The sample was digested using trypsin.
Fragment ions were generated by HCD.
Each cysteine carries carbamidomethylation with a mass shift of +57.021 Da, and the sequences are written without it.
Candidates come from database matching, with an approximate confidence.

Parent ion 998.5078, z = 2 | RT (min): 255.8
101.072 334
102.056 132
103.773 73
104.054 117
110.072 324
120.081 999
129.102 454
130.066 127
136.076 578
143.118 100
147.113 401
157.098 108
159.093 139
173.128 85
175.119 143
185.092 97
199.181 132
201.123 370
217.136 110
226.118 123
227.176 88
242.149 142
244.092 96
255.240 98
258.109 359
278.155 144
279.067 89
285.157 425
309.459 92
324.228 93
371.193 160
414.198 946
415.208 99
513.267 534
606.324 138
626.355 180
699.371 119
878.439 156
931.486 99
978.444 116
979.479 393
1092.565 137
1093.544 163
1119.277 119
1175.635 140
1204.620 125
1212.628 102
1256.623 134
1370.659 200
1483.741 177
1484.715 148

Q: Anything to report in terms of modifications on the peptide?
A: Yes, the peptide carries carbamylation on the N-terminus.

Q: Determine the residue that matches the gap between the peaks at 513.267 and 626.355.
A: A residue mass of 113.084, that of leucine or isoleucine (L/I), matches the observed gap of 113.088.

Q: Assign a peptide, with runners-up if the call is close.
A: [+43.0058]-LQEVLDYLTNSASLQMK
Probability correct: 0.99

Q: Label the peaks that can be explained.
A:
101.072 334 Q immonium
102.056 132 E immonium
103.773 73 ?
104.054 117 M immonium
110.072 324 ?
120.081 999 ?
129.102 454 a(1)
130.066 127 ?
136.076 578 Y immonium
143.118 100 ?
147.113 401 y(1)
157.098 108 b(1)
159.093 139 ?
173.128 85 internal SL-CO
175.119 143 ?
185.092 97 ?
199.181 132 ?
201.123 370 internal SL
217.136 110 ?
226.118 123 ?
227.176 88 ?
242.149 142 internal LQ
244.092 96 ?
255.240 98 ?
258.109 359 internal QE
278.155 144 y(2)
279.067 89 ?
285.157 425 b(2)
309.459 92 ?
324.228 93 ?
371.193 160 ?
414.198 946 b(3)
415.208 99 ?
513.267 534 b(4)
606.324 138 y(5)
626.355 180 b(5)
699.371 119 ?
878.439 156 y(8)
931.486 99 ?
978.444 116 ?
979.479 393 y(9)
1092.565 137 y(10)
1093.544 163 ?
1119.277 119 ?
1175.635 140 ?
1204.620 125 ?
1212.628 102 ?
1256.623 134 ?
1370.659 200 y(12)
1483.741 177 y(13)
1484.715 148 ?

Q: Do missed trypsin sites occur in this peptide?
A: No site was missed.

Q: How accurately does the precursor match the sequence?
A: The calculated m/z is 998.5064, so the error is +1.4 ppm.

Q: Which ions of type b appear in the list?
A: b1, b2, b3, b4 and b5.

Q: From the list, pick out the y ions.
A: y1, y2, y5, y8, y9, y10, y12 and y13.